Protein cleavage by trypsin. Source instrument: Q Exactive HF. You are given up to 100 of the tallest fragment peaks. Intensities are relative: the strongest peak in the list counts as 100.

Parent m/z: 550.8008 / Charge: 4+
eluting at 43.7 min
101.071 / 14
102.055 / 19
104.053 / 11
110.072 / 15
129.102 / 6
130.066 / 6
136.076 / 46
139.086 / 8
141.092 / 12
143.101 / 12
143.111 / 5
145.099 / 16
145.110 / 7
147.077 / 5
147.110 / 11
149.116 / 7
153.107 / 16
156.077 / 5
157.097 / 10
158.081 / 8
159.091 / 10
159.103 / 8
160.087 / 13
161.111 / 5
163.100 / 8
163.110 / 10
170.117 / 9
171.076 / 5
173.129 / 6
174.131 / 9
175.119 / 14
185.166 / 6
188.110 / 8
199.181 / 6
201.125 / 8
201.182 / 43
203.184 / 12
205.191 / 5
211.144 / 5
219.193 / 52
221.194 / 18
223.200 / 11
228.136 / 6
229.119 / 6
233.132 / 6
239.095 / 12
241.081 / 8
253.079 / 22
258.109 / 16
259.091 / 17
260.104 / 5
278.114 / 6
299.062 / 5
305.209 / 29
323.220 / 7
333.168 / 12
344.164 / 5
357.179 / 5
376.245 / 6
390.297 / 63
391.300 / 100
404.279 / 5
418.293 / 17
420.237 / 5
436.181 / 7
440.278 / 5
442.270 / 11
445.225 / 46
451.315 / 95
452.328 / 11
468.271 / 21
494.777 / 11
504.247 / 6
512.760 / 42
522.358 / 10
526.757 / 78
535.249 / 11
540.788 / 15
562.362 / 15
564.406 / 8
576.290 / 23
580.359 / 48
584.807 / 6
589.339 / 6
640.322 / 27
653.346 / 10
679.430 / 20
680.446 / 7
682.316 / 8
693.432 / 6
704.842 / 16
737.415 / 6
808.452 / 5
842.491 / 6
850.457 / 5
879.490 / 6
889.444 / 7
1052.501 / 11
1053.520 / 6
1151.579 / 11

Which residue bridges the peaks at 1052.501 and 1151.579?
The peaks are 99.078 apart, matching valine (V) with residue mass 99.068.

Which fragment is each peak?
101.071 imm. Q, 102.055 imm. E, 110.072 imm. H, 136.076 imm. Y, 442.270 b1, 445.225 b5(2+), 451.315 y1, 526.757 b6(2+), 576.290 b7(2+), 580.359 y2, 589.339 b2, 640.322 b8(2+), 679.430 y3, 704.842 b9(2+), 889.444 b5, 1052.501 b6, 1151.579 b7

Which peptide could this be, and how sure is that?
(itraq8)-HFGENYVQELVEK(itraq8) - confident, 99%

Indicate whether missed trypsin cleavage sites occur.
It has none.

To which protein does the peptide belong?
Pyridoxal phosphate homeostasis protein (C7M84_016656, A0A3R7PG24), residues 78 to 90.